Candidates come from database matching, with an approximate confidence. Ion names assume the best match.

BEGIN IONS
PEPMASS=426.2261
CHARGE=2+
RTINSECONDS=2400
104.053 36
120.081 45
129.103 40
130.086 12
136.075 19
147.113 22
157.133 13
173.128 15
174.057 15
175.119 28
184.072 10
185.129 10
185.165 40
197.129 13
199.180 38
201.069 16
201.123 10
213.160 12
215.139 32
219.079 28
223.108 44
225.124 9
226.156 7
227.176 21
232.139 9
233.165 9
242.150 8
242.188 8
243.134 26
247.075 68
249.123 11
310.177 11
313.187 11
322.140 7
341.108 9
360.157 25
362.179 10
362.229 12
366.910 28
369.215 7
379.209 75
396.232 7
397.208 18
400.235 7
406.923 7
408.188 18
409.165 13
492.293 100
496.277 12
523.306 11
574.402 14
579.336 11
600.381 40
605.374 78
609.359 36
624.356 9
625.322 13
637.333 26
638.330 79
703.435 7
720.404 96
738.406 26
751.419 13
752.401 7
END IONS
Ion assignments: y1 (175.119), y2 (232.139), y3 (379.209), y4 (492.293), y5 (605.374), y6 (720.404), b2 (247.075), b3 (360.157), y3-NH3 (362.179), a2 (219.079), M immonium (104.053), F immonium (120.081)
Putative peptide: MDIIFGR, secure
Mods: none
Elemental formula: C38H62N10O10S
Calculated monoisotopic mass: 850.4371 Da
Precursor mass error: +0.6 ppm
Cleavages seen: 6 of 6

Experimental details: The sample: run type: standard. Fragmentation: HCD. No biological sample was used; the peptides were synthesised.